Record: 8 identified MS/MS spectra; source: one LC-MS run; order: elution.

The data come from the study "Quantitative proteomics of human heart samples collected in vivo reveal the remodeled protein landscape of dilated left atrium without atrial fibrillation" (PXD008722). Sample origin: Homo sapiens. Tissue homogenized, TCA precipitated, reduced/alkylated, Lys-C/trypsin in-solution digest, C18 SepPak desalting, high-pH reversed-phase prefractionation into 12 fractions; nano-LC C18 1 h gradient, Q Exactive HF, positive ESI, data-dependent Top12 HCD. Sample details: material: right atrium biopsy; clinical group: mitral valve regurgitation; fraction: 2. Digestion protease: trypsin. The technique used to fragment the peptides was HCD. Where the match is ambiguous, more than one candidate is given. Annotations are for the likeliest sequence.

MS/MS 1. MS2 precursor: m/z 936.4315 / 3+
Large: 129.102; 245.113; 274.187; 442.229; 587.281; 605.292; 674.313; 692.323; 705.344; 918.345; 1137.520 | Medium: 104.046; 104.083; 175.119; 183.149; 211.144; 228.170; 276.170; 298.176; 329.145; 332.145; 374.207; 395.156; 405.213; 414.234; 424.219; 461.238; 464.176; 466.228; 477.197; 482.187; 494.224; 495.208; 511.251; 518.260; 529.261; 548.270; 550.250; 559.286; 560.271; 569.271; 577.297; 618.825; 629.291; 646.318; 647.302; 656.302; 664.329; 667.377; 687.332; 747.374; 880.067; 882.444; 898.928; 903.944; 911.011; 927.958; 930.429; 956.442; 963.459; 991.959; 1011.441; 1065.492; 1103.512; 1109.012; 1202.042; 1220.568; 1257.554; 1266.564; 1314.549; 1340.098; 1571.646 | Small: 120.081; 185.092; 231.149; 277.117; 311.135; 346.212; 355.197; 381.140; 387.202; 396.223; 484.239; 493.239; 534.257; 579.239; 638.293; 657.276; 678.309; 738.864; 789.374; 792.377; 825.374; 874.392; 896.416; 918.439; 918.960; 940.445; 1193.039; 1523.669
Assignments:
  175.119 y1+
  274.187 y2+
  882.444 y9+
  618.825 y12++
  747.374 y14++
  898.928 y17++
  956.442 y18++
  991.959 y19++
  1065.492 y20++
  1109.012 y21++
  1137.520 y22++
  1202.042 y23++
  1266.564 y24++
  1340.098 y25++
  276.170 b2+
  405.213 b3+
  534.257 b4+
  678.309 b6+
  825.374 b7+
  896.416 b8+
  1011.441 b9+
  1314.549 b12+
  1571.646 b14+
  738.864 y14-NH3++
  1193.039 y23-H2O++
  1257.554 y24-H2O++
  387.202 b3-H2O+
  930.429 parent-H2O+++
  329.145 int. GGDV
  120.081 imm(F)
Peptide: KFEEGSFAN[+0.9840]STDQEPTRPQPGGGDVR - near certain
Protein match: Xin actin-binding repeat-containing protein 1 (XIRP1, Q702N8); Residues: 129-154; Observed mass: 2806.273 Da; Order taken from the database: S10-D12, Q13-E14, P15-R17, P18-D24

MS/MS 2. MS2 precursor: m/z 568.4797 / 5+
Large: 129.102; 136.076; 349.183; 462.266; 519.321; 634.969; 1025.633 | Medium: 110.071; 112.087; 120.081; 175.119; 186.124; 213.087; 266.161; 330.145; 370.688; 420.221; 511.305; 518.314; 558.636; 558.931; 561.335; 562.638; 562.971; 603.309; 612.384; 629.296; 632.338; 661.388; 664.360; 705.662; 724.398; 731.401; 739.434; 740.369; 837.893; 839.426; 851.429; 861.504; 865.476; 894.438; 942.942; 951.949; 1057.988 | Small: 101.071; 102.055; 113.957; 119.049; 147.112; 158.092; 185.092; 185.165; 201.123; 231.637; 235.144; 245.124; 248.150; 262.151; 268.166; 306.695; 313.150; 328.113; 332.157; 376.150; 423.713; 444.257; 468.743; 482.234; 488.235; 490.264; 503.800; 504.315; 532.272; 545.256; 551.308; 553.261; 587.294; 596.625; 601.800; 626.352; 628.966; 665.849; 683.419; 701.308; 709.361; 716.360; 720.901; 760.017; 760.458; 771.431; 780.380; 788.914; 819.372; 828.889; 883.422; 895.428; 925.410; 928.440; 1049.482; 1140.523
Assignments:
  175.119 y1+
  262.151 y2+
  349.183 y3+
  462.266 y4+
  231.637 y4++
  561.335 y5+
  724.398 y6+
  839.426 y7+
  468.743 y8++
  266.161 b2+
  482.234 b4+
  709.361 b6+
  423.713 b7++
  488.235 b8++
  545.256 b9++
  601.800 b10++
  665.849 b11++
  780.380 b14++
  837.893 b15++
  558.931 b15+++
  894.438 b16++
  596.625 b16+++
  951.949 b17++
  634.969 b17+++
  1057.988 b19++
  705.662 b19+++
  760.017 b20+++
  158.092 y1-NH3+
  245.124 y2-NH3+
  332.157 y3-NH3+
  444.257 y4-H2O+
  248.150 b2-H2O+
  828.889 b15-H2O++
  942.942 b17-H2O++
  1049.482 b19-NH3++
  185.092 int. DP-CO
  186.124 int. KG
  201.123 int. LS
  213.087 int. DP
  328.113 int. DPN[+0.9840]
  376.150 int. PN[+0.9840]Y
  102.055 imm(E)
  110.071 imm(H)
  112.087 imm(R-NH3)
  136.076 imm(Y)
Peptide: HKTDLNHENLKGGDDLDPN[+0.9840]YVLSSR - near certain
Protein match: Creatine kinase M-type (CKM, P06732); Residues: 106-130; Observed mass: 2837.362 Da; Order taken from the database: H1-K2, T3-D4, L5-N6, G12-D14

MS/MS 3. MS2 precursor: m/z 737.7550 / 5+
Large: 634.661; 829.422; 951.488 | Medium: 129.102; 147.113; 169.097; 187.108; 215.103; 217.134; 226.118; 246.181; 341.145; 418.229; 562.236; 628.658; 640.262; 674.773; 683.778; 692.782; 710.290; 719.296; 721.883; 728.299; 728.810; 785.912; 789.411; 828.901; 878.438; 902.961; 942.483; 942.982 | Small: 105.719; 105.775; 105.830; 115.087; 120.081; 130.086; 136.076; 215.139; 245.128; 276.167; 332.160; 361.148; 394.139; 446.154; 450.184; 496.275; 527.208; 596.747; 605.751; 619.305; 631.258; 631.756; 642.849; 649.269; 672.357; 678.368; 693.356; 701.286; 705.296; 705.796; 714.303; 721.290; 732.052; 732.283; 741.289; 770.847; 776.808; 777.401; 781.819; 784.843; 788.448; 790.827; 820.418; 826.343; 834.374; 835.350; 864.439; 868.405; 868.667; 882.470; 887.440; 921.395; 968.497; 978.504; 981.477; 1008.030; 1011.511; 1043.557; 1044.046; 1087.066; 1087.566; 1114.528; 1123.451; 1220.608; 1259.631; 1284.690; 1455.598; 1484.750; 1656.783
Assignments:
  147.113 y1+
  246.181 y2+
  418.229 y4+
  788.448 y7+
  1284.690 y11+
  642.849 y11++
  678.368 y12++
  721.883 y13++
  785.912 y14++
  829.422 y15++
  902.961 y16++
  951.488 y17++
  634.661 y17+++
  1008.030 y18++
  672.357 y18+++
  1043.557 y19++
  1087.066 y20++
  215.103 b2+
  835.350 b17++
  129.102 y1-H2O+
  130.086 y1-NH3+
  777.401 y14-NH3++
  820.418 y15-H2O++
  942.483 y17-H2O++
  942.982 y17-NH3++
  790.827 b16-H2O++
  826.343 b17-H2O++
  187.108 a2+
  169.097 int. AP
  217.134 int. PF-CO
  226.118 int. PQ
  245.128 int. PF
  332.160 int. PFS
  341.145 int. DPQ
  527.208 int. PQDGE
  120.081 imm(F)
  1087.566 y20++ iso1
Peptide: VDPQDGEGHLSSDSSSALPFSQSAPQRDELKGDVK with an M+1 precursor - very likely
Protein match: Xin actin-binding repeat-containing protein 1 (XIRP1, Q702N8); Residues: 405-439; Observed mass: 3683.739 Da (M+1 peak); Order taken from the database: V1-D2, P3-S15, P25-D28, E29-K31, G32-D33

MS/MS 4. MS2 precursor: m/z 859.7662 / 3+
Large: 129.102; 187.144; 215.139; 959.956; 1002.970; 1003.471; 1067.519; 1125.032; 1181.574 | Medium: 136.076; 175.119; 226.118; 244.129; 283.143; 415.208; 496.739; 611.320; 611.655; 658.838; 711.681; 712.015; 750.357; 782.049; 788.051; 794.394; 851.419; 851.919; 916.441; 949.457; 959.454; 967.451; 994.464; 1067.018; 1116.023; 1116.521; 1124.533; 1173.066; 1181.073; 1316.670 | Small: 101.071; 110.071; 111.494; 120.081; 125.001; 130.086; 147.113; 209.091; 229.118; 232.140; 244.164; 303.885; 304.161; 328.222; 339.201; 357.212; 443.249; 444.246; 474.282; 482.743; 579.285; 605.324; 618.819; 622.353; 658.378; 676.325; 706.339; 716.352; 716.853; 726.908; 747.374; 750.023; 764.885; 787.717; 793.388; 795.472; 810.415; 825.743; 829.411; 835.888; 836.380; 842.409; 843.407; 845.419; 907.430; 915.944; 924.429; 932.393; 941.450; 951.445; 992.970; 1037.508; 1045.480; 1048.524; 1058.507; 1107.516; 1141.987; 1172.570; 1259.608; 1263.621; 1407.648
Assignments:
  175.119 y1+
  232.140 y2+
  622.353 y5+
  810.415 y7+
  941.450 y8+
  1316.670 y11+
  658.838 y11++
  716.352 y12++
  794.394 y14++
  851.419 y15++
  915.944 y16++
  959.454 y17++
  1002.970 y18++
  1067.018 y19++
  1124.533 y20++
  750.023 y20+++
  1181.073 y21++
  787.717 y21+++
  215.139 b2+
  328.222 b3+
  443.249 b4+
  658.378 b6+
  1259.608 b12+
  1172.570 b21++
  605.324 y5-NH3+
  793.388 y7-NH3+
  924.429 y8-NH3+
  1037.508 y9-NH3+
  842.409 y15-H2O++
  907.430 y16-NH3++
  994.464 y18-NH3++
  1058.507 y19-NH3++
  1116.023 y20-NH3++
  187.144 a2+
  357.212 int. IDK
  444.246 int. IDKS
  110.071 imm(H)
  136.076 imm(Y)
  716.853 y12++ iso1
  750.357 y20+++ iso1
  788.051 y21+++ iso1
  851.919 y15++ iso1
  916.441 y16++ iso1
  959.956 y17++ iso1
  1003.471 y18++ iso1
  1067.519 y19++ iso1
  1116.521 y20-NH3++ iso1
  1125.032 y20++ iso1
  1173.066 b21++ iso1
  1181.574 y21++ iso1
Peptide: TIIDKSSENGVDYVIMGMPHRGR with an M+2 precursor - near certain
Protein match: 2-oxoglutarate dehydrogenase complex component E1 (OGDH, Q02218); Residues: 292-314; Observed mass: 2576.277 Da (M+2 peak); Order taken from the database: T1-I2, G10-V11, Y13-I15, G17-M18, P19-R21

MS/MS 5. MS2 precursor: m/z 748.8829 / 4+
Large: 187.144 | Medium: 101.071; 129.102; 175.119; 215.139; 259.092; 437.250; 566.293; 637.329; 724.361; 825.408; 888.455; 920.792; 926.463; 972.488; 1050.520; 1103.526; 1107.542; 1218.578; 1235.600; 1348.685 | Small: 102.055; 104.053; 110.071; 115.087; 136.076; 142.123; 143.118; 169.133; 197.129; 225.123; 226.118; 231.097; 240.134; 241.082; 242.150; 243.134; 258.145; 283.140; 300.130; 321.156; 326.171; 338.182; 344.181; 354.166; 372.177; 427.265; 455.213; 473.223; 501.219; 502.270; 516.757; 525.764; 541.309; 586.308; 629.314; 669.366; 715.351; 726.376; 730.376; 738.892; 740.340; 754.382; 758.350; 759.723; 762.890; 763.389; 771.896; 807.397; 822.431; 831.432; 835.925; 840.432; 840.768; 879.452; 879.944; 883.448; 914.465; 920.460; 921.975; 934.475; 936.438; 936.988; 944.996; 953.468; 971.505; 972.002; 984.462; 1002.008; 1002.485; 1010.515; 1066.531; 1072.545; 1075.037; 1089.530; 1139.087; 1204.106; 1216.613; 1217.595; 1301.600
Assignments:
  175.119 y1+
  338.182 y2+
  437.250 y3+
  566.293 y4+
  637.329 y5+
  724.361 y6+
  825.408 y7+
  953.468 y8+
  1050.520 y9+
  525.764 y9++
  1107.542 y10+
  1235.600 y11+
  1348.685 y12+
  738.892 y13++
  831.432 y15++
  888.455 y16++
  944.996 y17++
  1010.515 y18++
  1075.037 y19++
  1139.087 y20++
  759.723 y20+++
  840.432 y22+++
  883.448 y23+++
  926.463 y24+++
  215.139 b2+
  344.181 b3+
  473.223 b4+
  586.308 b5+
  715.351 b6+
  972.488 b8+
  1103.526 b9+
  1216.613 b10+
  971.505 b17++
  321.156 y2-NH3+
  807.397 y7-H2O+
  936.438 y8-NH3+
  516.757 y9-H2O++
  1089.530 y10-H2O+
  1217.595 y11-H2O+
  1218.578 y11-NH3+
  730.376 y13-NH3++
  879.452 y16-H2O++
  879.944 y16-NH3++
  1002.008 y18-NH3++
  1066.531 y19-NH3++
  197.129 b2-H2O+
  326.171 b3-H2O+
  455.213 b4-H2O+
  934.475 b16-NH3++
  187.144 a2+
  225.123 int. IE-H2O
  226.118 int. PQ
  231.097 int. EE-CO
  240.134 int. EK-H2O
  241.082 int. EE-H2O
  242.150 int. LQ
  243.134 int. IE
  258.145 int. EK
  259.092 int. EE
  283.140 int. QGP
  300.130 int. NGQ
  354.166 int. IEE-H2O
  372.177 int. IEE
  427.265 int. GQKL
  501.219 int. EELE
  502.270 int. KEML
  101.071 imm(Q)
  102.055 imm(E)
  104.053 imm(M)
  136.076 imm(Y)
  840.768 y22+++ iso1
  972.002 b17++ iso1
Peptide: TIEELEKEMLNGQKLQGPQTSAEVYR with an M+1 precursor - near certain
Protein match: Glycerol-3-phosphate dehydrogenase 1-like protein (GPD1L, Q8N335); Residues: 285-310; Observed mass: 2991.502 Da (M+1 peak); Order taken from the database: T1-I2, G12-Q13

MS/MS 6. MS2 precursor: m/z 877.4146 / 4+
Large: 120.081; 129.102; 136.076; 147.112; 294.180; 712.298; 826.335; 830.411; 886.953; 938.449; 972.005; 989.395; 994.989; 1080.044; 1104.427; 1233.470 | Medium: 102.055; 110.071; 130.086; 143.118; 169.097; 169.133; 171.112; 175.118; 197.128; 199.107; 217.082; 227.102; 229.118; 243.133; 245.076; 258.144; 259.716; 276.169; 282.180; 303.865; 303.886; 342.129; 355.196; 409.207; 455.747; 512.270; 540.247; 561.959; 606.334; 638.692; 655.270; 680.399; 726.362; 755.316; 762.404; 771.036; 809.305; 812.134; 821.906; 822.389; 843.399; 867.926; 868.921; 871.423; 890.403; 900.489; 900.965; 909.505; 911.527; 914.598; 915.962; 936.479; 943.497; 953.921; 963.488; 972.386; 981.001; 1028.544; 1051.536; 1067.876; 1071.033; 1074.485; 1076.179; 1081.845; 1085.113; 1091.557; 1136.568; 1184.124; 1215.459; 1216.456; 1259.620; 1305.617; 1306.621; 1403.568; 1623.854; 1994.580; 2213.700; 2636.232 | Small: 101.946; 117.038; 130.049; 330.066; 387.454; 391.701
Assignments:
  147.112 y1+
  294.180 y2+
  409.207 y3+
  540.247 y4+
  655.270 y5+
  712.298 y6+
  826.335 y7+
  989.395 y8+
  1104.427 y9+
  1233.470 y10+
  1403.568 y12+
  217.082 b2+
  830.411 b14++
  938.449 b16++
  994.989 b17++
  1051.536 b18++
  1080.044 b19++
  129.102 y1-H2O+
  130.086 y1-NH3+
  276.169 y2-H2O+
  809.305 y7-NH3+
  1215.459 y10-H2O+
  821.906 b14-NH3++
  1071.033 b19-H2O++
  143.118 int. LG-CO
  171.112 int. LG
  199.107 int. PE-CO
  227.102 int. PE
  229.118 int. DI
  243.133 int. EI
  245.076 int. ED
  258.144 int. EK
  342.129 int. DPE
  355.196 int. PEK
  102.055 imm(E)
  120.081 imm(F)
  136.076 imm(Y)
  1216.456 y10-H2O+ iso1
Peptide: TDPEKGEIEDYRLLTDILGIEDYNGDMDFK with an M+2 precursor - near certain
Protein match: Polyribonucleotide nucleotidyltransferase 1, mitochondrial (PNPT1, Q8TCS8); Residues: 517-546; Observed mass: 3505.629 Da (M+2 peak); Order taken from the database: T1-D2, P3-L14, T15-D16

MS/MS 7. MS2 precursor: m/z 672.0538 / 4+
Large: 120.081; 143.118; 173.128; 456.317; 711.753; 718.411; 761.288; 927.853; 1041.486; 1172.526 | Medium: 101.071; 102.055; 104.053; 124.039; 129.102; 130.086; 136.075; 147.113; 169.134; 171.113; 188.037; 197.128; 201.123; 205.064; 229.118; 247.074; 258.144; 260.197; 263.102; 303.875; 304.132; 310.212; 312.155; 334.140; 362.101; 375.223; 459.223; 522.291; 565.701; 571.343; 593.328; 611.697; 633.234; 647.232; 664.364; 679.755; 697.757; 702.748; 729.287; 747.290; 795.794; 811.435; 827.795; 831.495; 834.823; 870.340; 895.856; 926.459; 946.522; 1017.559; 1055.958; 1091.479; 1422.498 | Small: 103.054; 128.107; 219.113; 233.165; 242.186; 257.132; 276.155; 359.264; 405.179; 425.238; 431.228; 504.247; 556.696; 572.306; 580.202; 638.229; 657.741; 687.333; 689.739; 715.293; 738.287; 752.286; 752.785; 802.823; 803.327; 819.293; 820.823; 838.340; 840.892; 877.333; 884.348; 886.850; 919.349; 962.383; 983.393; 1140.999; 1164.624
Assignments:
  147.113 y1+
  260.197 y2+
  359.264 y3+
  456.317 y4+
  571.343 y5+
  718.411 y6+
  831.495 y7+
  946.522 y8+
  1017.559 y9+
  1164.624 y10+
  1055.958 y18++
  1091.479 y19++
  201.123 b2+
  258.144 b3+
  405.179 b4+
  504.247 b5+
  1422.498 b13+
  129.102 y1-H2O+
  130.086 y1-NH3+
  242.186 y2-H2O+
  173.128 a2+
  143.118 int. VA-CO
  169.134 int. PV-CO
  171.113 int. VA
  197.128 int. PV
  205.064 int. GM[+15.9949]
  219.113 int. FA
  229.118 int. EV
  263.102 int. FD
  304.132 int. VGM[+15.9949]
  310.212 int. PVI
  312.155 int. DPV
  334.140 int. FAD
  425.238 int. DPVI
  459.223 int. FDPV
  102.055 imm(E)
  104.053 imm(M)
  120.081 imm(F)
  136.075 imm(Y)
Peptide: TVGM[+15.9949]VAGDEESYEVFADLFDPVIK with a calcium ion in place of two protons (+37.947 Da) (unlocalised) - very likely
Protein match: Creatine kinase S-type, mitochondrial (CKMT2, P17540); Residues: 105-128; Observed mass: 2684.186 Da

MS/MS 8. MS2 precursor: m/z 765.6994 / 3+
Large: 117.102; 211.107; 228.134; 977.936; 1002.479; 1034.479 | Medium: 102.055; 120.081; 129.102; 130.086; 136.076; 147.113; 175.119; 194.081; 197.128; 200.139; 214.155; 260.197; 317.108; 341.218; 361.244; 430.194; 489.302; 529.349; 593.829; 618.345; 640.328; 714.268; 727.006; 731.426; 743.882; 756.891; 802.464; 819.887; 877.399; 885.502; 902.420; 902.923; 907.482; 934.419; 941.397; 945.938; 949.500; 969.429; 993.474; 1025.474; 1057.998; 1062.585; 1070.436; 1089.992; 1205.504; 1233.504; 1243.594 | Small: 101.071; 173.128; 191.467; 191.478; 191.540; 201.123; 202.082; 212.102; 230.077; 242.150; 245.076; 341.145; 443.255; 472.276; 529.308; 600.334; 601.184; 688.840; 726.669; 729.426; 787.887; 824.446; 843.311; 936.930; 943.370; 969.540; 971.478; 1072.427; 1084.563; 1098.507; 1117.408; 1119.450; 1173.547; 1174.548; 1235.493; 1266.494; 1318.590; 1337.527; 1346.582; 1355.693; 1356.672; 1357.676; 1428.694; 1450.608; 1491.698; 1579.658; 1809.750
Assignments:
  147.113 y1+
  260.197 y2+
  361.244 y3+
  489.302 y4+
  618.345 y5+
  731.426 y6+
  802.464 y7+
  949.500 y8+
  1062.585 y9+
  1491.698 y12+
  819.887 y13++
  877.399 y14++
  934.419 y15++
  977.936 y16++
  1034.479 y17++
  1098.507 y18++
  228.134 b2+
  341.218 b3+
  941.397 b8+
  1070.436 b9+
  1233.504 b10+
  1346.582 b11+
  129.102 y1-H2O+
  130.086 y1-NH3+
  472.276 y4-NH3+
  600.334 y5-H2O+
  885.502 y8-CH4SO+
  787.887 y13-CH4SO++
  902.420 y15-CH4SO++
  945.938 y16-CH4SO++
  969.429 y16-NH3++
  1002.479 y17-CH4SO++
  1025.474 y17-H2O++
  1089.992 y18-NH3++
  211.107 b2-NH3+
  200.139 a2+
  1205.504 a10+
  1318.590 a11+
  173.128 int. LS-CO
  201.123 int. LS
  202.082 int. SN
  214.155 int. QL-CO
  230.077 int. ND
  242.150 int. QL
  317.108 int. SND
  430.194 int. LSND
  101.071 imm(Q)
  102.055 imm(E)
  120.081 imm(F)
  136.076 imm(Y)
  902.923 y15-CH4SO++ iso1
Peptide: VQLSNDFDEYIM[+15.9949]AIEQTIK with a sodium ion in place of a proton (+21.982 Da) (unlocalised) - very likely
Protein match: Complement C3 (C3, P01024); Residues: 1552-1570; Observed mass: 2294.076 Da